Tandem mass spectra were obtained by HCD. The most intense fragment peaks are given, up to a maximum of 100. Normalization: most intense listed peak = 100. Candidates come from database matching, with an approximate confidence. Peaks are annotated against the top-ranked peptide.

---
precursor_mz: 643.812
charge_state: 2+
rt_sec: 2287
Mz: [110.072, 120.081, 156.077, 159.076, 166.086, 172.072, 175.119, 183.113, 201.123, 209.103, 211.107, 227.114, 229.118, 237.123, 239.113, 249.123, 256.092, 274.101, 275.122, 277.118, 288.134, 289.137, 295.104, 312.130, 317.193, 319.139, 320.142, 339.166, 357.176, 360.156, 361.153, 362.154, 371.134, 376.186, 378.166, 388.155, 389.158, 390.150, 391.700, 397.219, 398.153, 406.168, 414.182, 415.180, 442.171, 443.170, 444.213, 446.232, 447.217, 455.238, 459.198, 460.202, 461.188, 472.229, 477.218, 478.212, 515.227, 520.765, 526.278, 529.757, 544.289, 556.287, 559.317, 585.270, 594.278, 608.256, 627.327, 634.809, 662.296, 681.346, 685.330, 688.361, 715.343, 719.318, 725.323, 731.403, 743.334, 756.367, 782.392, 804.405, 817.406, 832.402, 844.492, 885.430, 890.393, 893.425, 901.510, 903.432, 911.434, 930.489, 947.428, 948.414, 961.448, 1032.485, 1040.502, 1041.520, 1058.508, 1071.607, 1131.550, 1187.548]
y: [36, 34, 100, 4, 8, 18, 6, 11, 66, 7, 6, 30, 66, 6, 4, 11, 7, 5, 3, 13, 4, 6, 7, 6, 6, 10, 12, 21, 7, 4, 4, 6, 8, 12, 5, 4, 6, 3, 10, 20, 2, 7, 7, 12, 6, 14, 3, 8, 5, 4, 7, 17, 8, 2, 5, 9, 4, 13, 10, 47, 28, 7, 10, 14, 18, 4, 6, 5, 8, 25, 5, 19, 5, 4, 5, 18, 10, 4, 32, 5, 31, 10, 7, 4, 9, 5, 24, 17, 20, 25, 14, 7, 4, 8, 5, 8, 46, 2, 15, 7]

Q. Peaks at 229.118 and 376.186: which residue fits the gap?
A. A residue mass of 147.068, that of phenylalanine (F), matches the observed gap of 147.068.

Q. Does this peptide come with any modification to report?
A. Nope.

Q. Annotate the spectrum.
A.
156.077	y1
227.114	y2
397.219	y4
544.289	y5
681.346	y6
782.392	y7
391.700	y7 2+
911.434	y8
1058.508	y9
529.757	y9 2+
1187.548	y10
594.278	y10 2+
229.118	b2
376.186	b3
743.334	b6
947.428	b8
1131.550	b10
209.103	y2-H2O
893.425	y8-H2O
447.217	y8-H2O 2+
1040.502	y9-H2O
585.270	y10-H2O 2+
211.107	b2-H2O
725.323	b6-H2O
201.123	a2
715.343	a6
634.809	prec-H2O 2+
239.113	internal TH
249.123	internal EF-CO
277.118	internal EF
360.156	internal FET-H2O
378.166	internal FET
455.238	internal HFGI
515.227	internal FETH
110.072	immonium H
120.081	immonium F

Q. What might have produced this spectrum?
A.
- VEFETHFGIAH | secure, 99%

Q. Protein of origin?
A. Glutamine--fructose-6-phosphate aminotransferase [isomerizing] 2 (GFPT2, O94808), residues 80 to 90.